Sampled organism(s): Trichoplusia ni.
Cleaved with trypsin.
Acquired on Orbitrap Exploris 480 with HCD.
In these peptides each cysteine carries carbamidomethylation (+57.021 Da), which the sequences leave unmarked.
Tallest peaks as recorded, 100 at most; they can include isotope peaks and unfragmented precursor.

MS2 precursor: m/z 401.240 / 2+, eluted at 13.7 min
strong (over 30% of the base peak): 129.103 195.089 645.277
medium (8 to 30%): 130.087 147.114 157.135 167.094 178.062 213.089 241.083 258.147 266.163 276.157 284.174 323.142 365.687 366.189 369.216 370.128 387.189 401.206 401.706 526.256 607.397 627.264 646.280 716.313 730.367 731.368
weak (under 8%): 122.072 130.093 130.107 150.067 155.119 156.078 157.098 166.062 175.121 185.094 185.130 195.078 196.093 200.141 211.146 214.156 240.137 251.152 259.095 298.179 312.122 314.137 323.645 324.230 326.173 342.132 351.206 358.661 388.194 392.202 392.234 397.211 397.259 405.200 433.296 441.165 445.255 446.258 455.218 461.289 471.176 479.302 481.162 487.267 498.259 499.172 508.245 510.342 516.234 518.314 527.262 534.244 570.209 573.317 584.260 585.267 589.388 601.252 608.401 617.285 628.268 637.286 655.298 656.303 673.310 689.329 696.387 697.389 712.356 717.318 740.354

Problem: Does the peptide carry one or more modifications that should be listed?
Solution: No modifications to list.

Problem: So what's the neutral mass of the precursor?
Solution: The value is 800.465 Da, the product of (m/z − 1.00728) and 2.

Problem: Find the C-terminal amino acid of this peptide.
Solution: K, that is, lysine.

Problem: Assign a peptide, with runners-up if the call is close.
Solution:
  GHPLLHK - high

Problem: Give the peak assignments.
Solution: 147.114: y1 +K, 284.174: y2 +H, 397.259: y3 +L, 510.342: y4 +L, 607.397: y5 +P, 195.089: b2 +GH, 518.314: b5 +PLL, 129.103: y1-H2O, 130.087: y1-NH3, 266.163: y2-H2O, 167.094: a2, 392.234: parent-H2O++, 324.230: int PLL, 461.289: int HPLL, 130.107: y1-H2O isotope, 196.093: b2 isotope, 608.401: y5 isotope

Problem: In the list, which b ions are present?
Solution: b2 and b5.

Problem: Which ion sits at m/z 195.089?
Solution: The peak at m/z 195.089 is b2: the first 2 residues (GH), charge 1+.

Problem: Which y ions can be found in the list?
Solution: y1, y2, y3, y4 and y5.

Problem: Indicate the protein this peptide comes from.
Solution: Golgi to ER traffic protein 4 homolog (LOC113492173, A0A7E5VAL3), residues 126 to 132.